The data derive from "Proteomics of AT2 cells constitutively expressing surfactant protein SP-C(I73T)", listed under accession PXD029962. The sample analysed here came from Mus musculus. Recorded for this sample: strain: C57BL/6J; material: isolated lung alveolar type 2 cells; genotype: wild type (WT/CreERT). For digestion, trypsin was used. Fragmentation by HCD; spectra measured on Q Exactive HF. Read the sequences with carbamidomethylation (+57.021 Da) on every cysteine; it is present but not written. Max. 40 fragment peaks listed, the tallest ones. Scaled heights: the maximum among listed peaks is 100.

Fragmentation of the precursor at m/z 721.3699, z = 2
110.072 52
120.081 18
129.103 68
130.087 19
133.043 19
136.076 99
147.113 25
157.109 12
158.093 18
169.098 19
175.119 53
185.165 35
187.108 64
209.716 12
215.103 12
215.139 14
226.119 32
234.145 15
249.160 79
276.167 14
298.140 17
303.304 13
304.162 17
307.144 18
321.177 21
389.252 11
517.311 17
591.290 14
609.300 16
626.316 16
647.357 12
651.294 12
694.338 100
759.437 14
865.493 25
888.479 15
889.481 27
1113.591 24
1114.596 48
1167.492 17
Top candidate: DVNPQELEQTIR, 0.99
PTMs: none
Elemental formula: C60H100N18O23
Calculated mass: 1440.7209 Da
Matched intensity: 21%
Cleavages seen: 7 of 11
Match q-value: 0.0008
From protein: Dynein axonemal intermediate chain 2 (Dnai2, A2AC93)
Position in protein: 84-95
Species: Mus musculus
Neutral mass: 1440.725 Da
Residues whose order the peaks leave open: D1-V2, P4-Q5, L7-E8, T10-I11
Fragment assignments: a2 (187.108), y1 (175.119), y9 (1113.591), y1-NH3 (158.093), y4 (517.311), y7 (888.479), y6 (759.437), b2 (215.103), y1-H2O (157.109), y3 (389.252)